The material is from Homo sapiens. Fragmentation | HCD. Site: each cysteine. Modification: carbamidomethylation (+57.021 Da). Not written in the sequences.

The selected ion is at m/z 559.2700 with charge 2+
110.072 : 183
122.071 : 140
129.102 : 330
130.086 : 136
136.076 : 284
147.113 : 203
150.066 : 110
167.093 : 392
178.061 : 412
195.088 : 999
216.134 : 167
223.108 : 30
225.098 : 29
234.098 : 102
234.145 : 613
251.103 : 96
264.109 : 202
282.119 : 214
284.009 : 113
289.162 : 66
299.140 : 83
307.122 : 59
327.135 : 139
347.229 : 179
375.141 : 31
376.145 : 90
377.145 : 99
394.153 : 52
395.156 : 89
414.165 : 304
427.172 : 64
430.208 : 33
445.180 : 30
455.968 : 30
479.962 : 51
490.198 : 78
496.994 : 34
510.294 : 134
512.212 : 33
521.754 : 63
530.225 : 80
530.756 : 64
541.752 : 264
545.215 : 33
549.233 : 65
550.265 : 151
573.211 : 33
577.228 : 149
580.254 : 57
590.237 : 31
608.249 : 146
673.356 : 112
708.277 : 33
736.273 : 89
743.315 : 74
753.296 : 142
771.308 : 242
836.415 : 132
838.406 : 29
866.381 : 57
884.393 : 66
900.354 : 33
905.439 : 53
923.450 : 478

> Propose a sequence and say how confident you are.
GHSYYYISK
Conf.: 0.99

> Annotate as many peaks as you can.
ion	m/z
y1 +K	147.113
y2 +S	234.145
y3 +I	347.229
y4 +Y	510.294
y5 +Y	673.356
y6 +Y	836.415
y7 +S	923.450
y8^2 +H	530.756
b2 +GH	195.088
b3 +S	282.119
b4 +Y	445.180
b5 +Y	608.249
b6 +Y	771.308
b7 +I	884.393
y1-18	129.102
y1-17	130.086
y2-18	216.134
y7-18	905.439
y8-18^2	521.754
b3-18	264.109
b4-18	427.172
b5-18	590.237
b6-18	753.296
b7-18	866.381
a2	167.093
a5	580.254
a6	743.315
parent-18^2	550.265
internal SY-28	223.108
internal HS	225.098
internal SY	251.103
internal YY-28	299.140
internal YY	327.135
internal SYY	414.165
internal YYY	490.198
internal SYYY	577.228
immonium H	110.072
immonium Y	136.076

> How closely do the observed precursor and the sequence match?
Calculated m/z 559.2693 implies an error of +1.3 ppm.

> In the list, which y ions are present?
y1, y2, y3, y4, y5, y6, y7 and y8.

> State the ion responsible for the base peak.
You are looking at b2 at m/z 195.088, which corresponds to the first 2 residues (GH), charge 1+.

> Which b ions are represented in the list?
b2, b3, b4, b5, b6 and b7.